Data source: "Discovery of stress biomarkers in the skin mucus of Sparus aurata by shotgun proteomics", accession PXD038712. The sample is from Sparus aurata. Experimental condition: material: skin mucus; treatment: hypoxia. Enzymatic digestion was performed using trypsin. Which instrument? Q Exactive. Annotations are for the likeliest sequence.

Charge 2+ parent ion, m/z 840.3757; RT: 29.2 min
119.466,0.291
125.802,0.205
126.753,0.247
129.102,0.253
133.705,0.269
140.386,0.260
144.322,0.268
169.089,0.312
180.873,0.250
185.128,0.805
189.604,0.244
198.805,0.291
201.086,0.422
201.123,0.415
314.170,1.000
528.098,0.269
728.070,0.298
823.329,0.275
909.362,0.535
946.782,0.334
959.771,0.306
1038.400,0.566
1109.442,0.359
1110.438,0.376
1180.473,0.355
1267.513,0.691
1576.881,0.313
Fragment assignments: 314.170: b_3, 185.128: b_2, 1267.513: y_12, 1038.400: y_9, 909.362: y_8, 201.086: int(AE), 1110.438: y_10 isotope, 1109.442: y_10, 1180.473: y_11, 129.102: y_1-H2O
Candidate sequences:
* IAEVSAAESDC[Carbamidomethyl]ESSPK: 0.90
Mods: carbamidomethylation on C11; Theoretical neutral mass: 1678.7356 Da; Error: +0.7 ppm; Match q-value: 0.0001; Source protein: Niban apoptosis regulator 2a (NIBAN2, A0A671YY42); Species: Sparus aurata